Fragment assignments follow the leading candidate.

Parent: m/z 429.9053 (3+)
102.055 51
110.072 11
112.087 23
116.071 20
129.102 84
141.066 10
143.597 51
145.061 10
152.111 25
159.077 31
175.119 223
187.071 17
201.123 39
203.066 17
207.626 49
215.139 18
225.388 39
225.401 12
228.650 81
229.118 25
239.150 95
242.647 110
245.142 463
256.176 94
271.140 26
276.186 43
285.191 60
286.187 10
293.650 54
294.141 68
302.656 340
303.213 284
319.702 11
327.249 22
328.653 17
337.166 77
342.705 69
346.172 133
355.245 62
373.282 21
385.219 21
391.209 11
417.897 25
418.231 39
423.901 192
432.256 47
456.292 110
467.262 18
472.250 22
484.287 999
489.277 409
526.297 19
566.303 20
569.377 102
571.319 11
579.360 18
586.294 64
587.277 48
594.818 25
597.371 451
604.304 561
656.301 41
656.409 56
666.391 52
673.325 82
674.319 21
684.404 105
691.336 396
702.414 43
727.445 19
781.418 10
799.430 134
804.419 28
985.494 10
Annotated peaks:
y1 175.119
y2 303.213
y2++ 152.111
y3 432.256
y4 489.277
y4++ 245.142
b2 229.118
b7 799.430
b9 985.494
y2-NH3 286.187
y2-NH3++ 143.597
y3-H2O++ 207.626
y4-NH3 472.250
b7-H2O 781.418
b7-H2O++ 391.209
a2 201.123
p-H2O+++ 423.901
imm E 102.055
imm R-NH3 112.087
Peptide call: DLIARETGEKR
ID confidence: tentative
Could also be: DLIAERTGEKR [speculative]
These differ by one swap of neighbours.
Neutral mass: 1286.694 Da

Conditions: The proteins were cleaved with trypsin. Mass spectrometer: Q Exactive HF. Fragmentation method: HCD.